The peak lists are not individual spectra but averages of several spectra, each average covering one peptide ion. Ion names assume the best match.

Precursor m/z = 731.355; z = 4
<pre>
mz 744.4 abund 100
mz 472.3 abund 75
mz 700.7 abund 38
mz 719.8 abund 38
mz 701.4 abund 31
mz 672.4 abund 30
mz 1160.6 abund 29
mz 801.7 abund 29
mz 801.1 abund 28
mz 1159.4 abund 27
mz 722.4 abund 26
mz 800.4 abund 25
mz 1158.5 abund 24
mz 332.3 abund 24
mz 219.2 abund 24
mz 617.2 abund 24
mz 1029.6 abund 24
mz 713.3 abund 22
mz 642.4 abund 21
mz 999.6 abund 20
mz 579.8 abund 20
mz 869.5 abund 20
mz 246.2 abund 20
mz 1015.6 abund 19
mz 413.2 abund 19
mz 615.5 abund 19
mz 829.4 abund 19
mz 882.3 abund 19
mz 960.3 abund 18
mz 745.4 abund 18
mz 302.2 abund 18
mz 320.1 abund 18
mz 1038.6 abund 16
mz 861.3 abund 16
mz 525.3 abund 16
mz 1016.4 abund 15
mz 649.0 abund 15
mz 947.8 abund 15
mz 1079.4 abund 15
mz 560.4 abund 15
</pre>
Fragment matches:
y2 +AR: 246.2
y4 +PE: 472.3
y6 +HL: 722.4
y7 +F: 869.5
y8 +C(+57.02): 1029.6
y9 +E: 1158.5
y9^2: 579.8
y10^2 +A: 615.5
y12^2 +GL: 700.7
y14^2 +LS: 800.4
y15^2 +Y: 882.3
b2 +FA: 219.2
b3 +I: 332.3
b5 +ID: 560.4
b11: 1160.6
b18^2: 947.8
Likeliest peptide: FAIIDAVN(+0.98)GEEYLSGLAEC(+57.02)FHLPEAR, secure
Share of listed intensity explained: 41% | From protein: Acetate kinase (ackA, P0A6A3) | Location: 18-43 | Stretches of unproven order: F1-A2, I4-D5, A6-E11, L13-S14, G15-L16, H21-L22, P23-E24, A25-R26

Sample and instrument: Biological source: Escherichia coli. For these spectra the fragmentation method was HCD. MS2 resolution: low (0.5 m/z tolerance).